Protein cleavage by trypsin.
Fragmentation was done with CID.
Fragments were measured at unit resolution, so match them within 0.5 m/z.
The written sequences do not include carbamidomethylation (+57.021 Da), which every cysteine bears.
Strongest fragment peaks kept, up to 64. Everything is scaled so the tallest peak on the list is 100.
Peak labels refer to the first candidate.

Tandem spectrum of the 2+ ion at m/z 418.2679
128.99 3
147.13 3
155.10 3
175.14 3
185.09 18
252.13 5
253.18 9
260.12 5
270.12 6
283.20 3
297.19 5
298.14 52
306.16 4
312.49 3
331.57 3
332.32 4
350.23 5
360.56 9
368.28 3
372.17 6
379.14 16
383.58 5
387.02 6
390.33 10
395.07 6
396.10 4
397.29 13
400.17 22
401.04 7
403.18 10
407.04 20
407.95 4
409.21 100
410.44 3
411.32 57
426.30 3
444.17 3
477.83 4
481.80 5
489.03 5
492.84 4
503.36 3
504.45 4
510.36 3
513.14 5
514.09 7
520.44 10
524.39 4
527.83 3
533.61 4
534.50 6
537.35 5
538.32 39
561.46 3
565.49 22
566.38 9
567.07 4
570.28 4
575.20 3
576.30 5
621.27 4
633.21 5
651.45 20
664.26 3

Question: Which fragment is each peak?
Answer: 155.10 = y1; 185.09 = b2; 298.14 = b3; 409.21 = parent-H2O 2+; 538.32 = y4; 651.45 = y5

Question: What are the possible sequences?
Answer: IALHFVK(+8)
Conf.: strong, 85%

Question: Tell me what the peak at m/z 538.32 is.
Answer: The annotation at m/z 538.32 is y4, which stands for the last 4 residues (HFVK), charge 1+.

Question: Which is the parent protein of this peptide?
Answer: 2-oxoglutarate/malate translocator (NWMN_2592, A0A0H3KFF5), residues 109 to 115.

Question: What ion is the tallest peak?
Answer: The ion at m/z 409.21 is parent-H2O 2+, corresponding to the whole peptide after loss of water.